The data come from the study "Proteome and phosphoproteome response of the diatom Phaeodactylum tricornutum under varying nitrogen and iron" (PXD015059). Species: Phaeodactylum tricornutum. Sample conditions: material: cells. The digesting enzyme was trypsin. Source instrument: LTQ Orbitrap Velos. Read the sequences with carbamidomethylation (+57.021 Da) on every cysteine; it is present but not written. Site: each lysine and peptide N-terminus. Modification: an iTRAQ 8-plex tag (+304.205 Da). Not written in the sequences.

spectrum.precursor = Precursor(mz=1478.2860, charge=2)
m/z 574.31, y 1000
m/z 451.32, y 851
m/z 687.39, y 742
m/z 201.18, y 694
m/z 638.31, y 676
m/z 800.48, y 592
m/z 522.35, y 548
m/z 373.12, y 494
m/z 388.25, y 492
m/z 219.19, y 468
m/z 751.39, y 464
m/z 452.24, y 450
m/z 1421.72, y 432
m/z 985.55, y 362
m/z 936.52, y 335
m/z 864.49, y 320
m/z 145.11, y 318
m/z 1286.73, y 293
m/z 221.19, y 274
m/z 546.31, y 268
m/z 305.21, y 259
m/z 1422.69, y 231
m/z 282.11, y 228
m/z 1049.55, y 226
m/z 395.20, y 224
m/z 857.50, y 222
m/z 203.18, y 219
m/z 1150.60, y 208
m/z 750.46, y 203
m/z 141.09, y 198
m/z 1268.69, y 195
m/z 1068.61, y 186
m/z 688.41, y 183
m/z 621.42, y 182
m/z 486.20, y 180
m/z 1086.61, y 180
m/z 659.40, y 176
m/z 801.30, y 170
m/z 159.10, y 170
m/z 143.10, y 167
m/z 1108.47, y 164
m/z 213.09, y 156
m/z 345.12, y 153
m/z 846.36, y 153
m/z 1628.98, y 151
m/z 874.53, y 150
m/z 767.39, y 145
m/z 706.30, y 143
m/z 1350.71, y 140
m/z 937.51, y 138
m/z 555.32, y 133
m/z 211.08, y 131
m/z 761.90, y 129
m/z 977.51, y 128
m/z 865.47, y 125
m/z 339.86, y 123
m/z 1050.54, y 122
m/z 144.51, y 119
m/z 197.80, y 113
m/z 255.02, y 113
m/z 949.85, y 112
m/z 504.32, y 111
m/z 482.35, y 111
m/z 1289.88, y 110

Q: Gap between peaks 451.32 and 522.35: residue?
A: The peaks are 71.03 apart, matching alanine (A) with residue mass 71.04.

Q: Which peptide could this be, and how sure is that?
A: M[Oxidation]GELLGQTVTLAPDCIGEEVAK, high

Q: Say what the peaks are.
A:
intact tag: 305.21
internal PDC: 373.12
y1: 451.32
b1: 452.24
internal PDCI: 486.20
y2: 522.35
b3-CH4SO: 574.31
y3: 621.42
b3: 638.31
b4-CH4SO: 687.39
y4: 750.46
b4: 751.39
b5-CH4SO: 800.48
b6-CH4SO: 857.50
b5: 864.49
y6: 936.52
b7-CH4SO: 985.55
b7: 1049.55
b8-CH4SO: 1086.61
b8: 1150.60
b10: 1350.71
y10: 1421.72

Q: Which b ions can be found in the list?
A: b1, b3, b4, b5, b7, b8 and b10.

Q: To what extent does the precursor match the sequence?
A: The computed m/z is 1478.2850; the error is therefore +0.7 ppm.

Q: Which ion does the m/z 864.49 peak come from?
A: m/z 864.49 is due to b5, that is, the first 5 residues (MGELL), charge 1+.

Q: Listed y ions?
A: y1, y2, y3, y4, y6 and y10.